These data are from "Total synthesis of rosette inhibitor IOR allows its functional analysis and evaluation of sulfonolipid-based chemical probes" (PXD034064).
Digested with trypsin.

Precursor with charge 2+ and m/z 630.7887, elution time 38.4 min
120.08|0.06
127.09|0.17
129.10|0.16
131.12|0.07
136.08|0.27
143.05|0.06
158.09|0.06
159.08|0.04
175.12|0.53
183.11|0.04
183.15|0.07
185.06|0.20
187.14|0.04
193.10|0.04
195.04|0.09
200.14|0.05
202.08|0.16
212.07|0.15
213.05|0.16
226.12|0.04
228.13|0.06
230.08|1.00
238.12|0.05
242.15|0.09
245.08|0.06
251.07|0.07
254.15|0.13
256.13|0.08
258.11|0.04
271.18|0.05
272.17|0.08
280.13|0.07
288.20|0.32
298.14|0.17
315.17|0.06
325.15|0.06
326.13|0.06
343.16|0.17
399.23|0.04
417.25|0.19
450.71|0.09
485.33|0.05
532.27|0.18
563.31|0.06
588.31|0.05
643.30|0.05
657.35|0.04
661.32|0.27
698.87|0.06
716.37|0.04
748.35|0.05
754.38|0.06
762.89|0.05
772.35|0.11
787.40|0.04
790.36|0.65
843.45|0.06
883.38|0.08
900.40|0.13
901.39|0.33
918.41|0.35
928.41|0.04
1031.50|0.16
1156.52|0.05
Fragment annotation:
- 175.12: y(1)
- 288.20: y(2)
- 417.25: y(3)
- 532.27: y(4)
- 661.32: y(5)
- 790.36: y(6)
- 918.41: y(7)
- 1031.50: y(8)
- 230.08: b(2)
- 343.16: b(3)
- 158.09: y(1)-NH3
- 271.18: y(2)-NH3
- 399.23: y(3)-H2O
- 643.30: y(5)-H2O
- 772.35: y(6)-H2O
- 900.40: y(7)-H2O
- 901.39: y(7)-NH3
- 450.71: y(7)-H2O++
- 212.07: b(2)-H2O
- 213.05: b(2)-NH3
- 325.15: b(3)-H2O
- 326.13: b(3)-NH3
- 202.08: a(2)
- 315.17: a(3)
- 200.14: internal NL-CO
- 228.13: internal NL
- 242.15: internal LQ
- 245.08: internal ED
- 258.11: internal QE
Rank 1: DNLQEEDEIR [confident, 99%]
Molecular formula: C50H81N15O23 | Mass error: -0.1 ppm | Matched intensity: 67% | From protein: Uncharacterized protein (PTSG_06936, F2UF84) | Residues: 52-61 | Organism: Salpingoeca rosetta | Precursor neutral mass: 1259.563 Da